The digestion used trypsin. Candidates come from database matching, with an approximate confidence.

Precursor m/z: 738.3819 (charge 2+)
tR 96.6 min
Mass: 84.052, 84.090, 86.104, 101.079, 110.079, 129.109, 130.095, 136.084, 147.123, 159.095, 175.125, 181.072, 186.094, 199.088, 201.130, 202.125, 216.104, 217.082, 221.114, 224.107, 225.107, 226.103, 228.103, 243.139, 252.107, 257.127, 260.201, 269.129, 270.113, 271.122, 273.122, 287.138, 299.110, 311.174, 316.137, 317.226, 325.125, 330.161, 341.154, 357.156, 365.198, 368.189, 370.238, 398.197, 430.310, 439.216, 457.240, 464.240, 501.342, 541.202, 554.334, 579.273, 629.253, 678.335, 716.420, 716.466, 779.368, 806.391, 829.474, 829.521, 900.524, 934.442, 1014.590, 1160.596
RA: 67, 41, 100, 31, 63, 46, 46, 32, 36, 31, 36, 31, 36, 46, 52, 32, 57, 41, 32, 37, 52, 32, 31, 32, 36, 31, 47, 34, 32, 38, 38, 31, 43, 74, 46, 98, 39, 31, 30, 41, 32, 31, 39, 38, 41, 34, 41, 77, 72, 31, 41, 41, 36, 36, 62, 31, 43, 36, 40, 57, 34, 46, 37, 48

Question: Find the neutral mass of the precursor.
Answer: By the relation M = (m/z − 1.00728) × 2, M is 1474.749 Da.

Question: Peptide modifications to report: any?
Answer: No modification to report.

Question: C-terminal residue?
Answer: K, that is, lysine.

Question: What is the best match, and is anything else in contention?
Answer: ESASSNALSQALGLK
Match confidence: secure, 99%

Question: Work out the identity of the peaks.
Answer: 260.201 [y2+], 317.226 [y3+], 430.310 [y4+], 501.342 [y5+], 716.420 [y7+], 829.521 [y8+], 900.524 [y9+], 1014.590 [y10+], 217.082 [b2+], 270.113 [b3-H2O+], 629.253 [b7-H2O+], 269.129 [internal SQA-H2O], 273.122 [internal SNA], 287.138 [internal SQA]

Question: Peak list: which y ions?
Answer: y2, y3, y4, y5, y7, y8, y9 and y10.

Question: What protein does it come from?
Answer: Chorismate dehydratase (mqnA, A0A1Q9J9N7, Helicobacter pylori), residues 93 to 107.

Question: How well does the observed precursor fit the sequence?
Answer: A theoretical m/z of 738.3886 puts the error at -9.1 ppm.